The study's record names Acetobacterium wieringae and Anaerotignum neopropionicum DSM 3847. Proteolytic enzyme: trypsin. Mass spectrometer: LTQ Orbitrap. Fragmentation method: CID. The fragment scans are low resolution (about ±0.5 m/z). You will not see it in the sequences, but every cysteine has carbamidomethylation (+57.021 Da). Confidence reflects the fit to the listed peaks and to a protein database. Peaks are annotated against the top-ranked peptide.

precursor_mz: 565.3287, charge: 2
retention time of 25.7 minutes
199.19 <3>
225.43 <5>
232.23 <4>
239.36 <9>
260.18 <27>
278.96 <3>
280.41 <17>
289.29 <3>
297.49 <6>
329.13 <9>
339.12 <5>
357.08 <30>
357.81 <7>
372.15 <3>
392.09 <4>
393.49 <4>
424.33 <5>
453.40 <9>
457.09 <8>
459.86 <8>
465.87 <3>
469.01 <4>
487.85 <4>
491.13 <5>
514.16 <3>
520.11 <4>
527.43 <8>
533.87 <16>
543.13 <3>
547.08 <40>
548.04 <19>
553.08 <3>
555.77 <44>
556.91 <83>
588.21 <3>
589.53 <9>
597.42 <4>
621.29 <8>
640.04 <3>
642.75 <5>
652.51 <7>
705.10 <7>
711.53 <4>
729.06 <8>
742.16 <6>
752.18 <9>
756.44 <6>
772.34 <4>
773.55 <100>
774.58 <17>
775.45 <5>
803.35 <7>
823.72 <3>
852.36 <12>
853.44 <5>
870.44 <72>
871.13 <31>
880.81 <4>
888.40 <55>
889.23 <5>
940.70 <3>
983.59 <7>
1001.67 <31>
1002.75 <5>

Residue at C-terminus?
Lysine (K).

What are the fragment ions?
- y2 +LK, 260.18
- y5 +TLD, 589.53
- y7 +PS, 773.55
- y8 +D, 888.40
- y9 +I, 1001.67
- b3 +KID, 357.08
- b8, 870.44
- y7-NH3, 756.44
- b3-H2O, 339.12
- b8-H2O, 852.36
- a3, 329.13
- y7 M+1, 774.58
- y8 M+1, 889.23
- y9 M+1, 1002.75

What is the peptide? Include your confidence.
KIDPSTLDLK
Certainty: firm, 99%

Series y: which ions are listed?
y2, y5, y7, y8 and y9.

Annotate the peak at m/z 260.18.
m/z 260.18 is y2: the last 2 residues (LK), charge 1+.

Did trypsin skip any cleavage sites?
Yes; the enzyme missed 1, after K1.